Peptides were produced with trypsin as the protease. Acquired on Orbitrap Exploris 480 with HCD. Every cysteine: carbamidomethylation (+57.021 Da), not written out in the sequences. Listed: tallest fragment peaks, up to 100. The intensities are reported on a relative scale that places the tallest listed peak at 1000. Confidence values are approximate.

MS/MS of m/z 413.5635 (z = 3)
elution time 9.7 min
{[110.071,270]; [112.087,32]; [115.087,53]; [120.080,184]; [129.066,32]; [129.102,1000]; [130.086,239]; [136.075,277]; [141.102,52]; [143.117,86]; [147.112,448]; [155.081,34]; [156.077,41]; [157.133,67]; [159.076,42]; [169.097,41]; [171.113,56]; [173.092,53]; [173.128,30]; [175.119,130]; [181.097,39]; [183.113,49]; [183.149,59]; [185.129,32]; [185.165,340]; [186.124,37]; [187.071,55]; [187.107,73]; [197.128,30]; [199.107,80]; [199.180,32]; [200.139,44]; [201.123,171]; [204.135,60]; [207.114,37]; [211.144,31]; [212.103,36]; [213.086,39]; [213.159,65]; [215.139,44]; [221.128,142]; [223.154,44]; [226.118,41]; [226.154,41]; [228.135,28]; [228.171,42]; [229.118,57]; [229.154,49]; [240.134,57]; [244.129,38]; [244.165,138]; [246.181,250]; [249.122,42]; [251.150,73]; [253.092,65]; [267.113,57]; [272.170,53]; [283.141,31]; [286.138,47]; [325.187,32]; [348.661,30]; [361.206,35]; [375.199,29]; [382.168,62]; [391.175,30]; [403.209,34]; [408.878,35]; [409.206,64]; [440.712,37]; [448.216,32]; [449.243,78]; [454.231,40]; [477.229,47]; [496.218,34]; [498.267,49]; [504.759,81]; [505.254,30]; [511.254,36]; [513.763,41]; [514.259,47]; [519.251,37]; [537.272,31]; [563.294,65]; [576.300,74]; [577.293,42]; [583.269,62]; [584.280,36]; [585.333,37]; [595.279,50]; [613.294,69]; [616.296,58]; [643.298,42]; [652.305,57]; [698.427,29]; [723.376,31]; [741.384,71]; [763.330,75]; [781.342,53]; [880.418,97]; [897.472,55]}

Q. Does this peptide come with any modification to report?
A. No, none.

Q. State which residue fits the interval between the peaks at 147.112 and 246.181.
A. gap=99.069; residue=valine (V); residue mass=99.068

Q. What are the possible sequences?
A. IVEGVKDHDVK
Confidence: confident, 99%
Also possible: n/a

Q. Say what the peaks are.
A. 129.102 (y1-H2O); 147.112 (y1); 185.165 (a2); 110.071 (immonium H); 246.181 (y2); 130.086 (y1-NH3); 504.759 (y9-H2O++); 449.243 (y8++); 741.384 (y6); 613.294 (y5); 563.294 (y10++); 213.159 (b2); 897.472 (y8); 595.279 (y5-H2O); 498.267 (y4); 229.154 (y2-NH3); 286.138 (VEG internal); 228.171 (y2-H2O); 513.763 (y9++); 361.206 (y3); 723.376 (y6-H2O); 505.254 (y9-NH3++)

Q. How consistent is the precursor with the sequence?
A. Calculation gives m/z 413.5628, hence an error of +1.6 ppm.

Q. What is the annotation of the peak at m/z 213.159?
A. What appears at m/z 213.159 is b2, namely the first 2 residues (IV), charge 1+.

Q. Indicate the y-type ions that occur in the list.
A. y1, y2, y3, y4, y5, y6, y8, y9 and y10.

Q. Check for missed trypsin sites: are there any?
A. Missed sites: 1, after K6.